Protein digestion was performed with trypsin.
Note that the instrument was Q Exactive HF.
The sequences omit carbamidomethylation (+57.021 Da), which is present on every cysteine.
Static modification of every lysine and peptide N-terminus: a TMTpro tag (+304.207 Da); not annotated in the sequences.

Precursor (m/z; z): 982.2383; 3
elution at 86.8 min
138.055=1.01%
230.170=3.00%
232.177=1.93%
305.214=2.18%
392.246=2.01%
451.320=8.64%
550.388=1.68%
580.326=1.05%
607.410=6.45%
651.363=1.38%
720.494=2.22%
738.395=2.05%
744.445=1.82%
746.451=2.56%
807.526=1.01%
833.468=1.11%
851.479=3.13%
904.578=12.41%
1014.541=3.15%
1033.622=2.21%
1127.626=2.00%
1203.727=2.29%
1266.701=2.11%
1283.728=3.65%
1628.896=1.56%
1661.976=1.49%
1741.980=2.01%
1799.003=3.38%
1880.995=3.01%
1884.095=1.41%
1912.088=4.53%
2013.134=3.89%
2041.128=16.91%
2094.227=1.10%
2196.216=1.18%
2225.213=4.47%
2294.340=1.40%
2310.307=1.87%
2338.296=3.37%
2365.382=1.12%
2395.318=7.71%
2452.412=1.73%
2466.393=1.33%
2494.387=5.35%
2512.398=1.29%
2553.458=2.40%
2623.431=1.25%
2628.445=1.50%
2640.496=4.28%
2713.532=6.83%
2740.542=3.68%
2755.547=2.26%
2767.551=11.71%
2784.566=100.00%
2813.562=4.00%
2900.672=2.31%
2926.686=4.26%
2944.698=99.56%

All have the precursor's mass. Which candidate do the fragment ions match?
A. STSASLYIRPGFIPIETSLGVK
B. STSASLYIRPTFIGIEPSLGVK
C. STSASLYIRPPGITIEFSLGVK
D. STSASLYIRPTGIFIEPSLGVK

It's B: STSASLYIRPTFIGIEPSLGVK.

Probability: 0.99
Ions assigned: 305.214 (intact tag), 392.246 (b1), 451.320 (y1), 550.388 (y2), 580.326 (b3), 607.410 (y3), 651.363 (b4), 720.494 (y4), 738.395 (b5), 807.526 (y5), 833.468 (b6-H2O), 851.479 (b6), 904.578 (y6), 1014.541 (b7), 1033.622 (y7), 1127.626 (b8), 1203.727 (y9), 1266.701 (b9-NH3), 1283.728 (b9), 1628.896 (b12), 1661.976 (y13), 1741.980 (b13), 1799.003 (b14), 1884.095 (a15), 1912.088 (b15), 2013.134 (a16), 2041.128 (b16), 2094.227 (y16), 2225.213 (b18), 2294.340 (y18), 2310.307 (a19), 2338.296 (b19), 2365.382 (y19), 2395.318 (b20), 2452.412 (y20), 2466.393 (a21), 2494.387 (b21), 2553.458 (y21), 2944.698 (parent)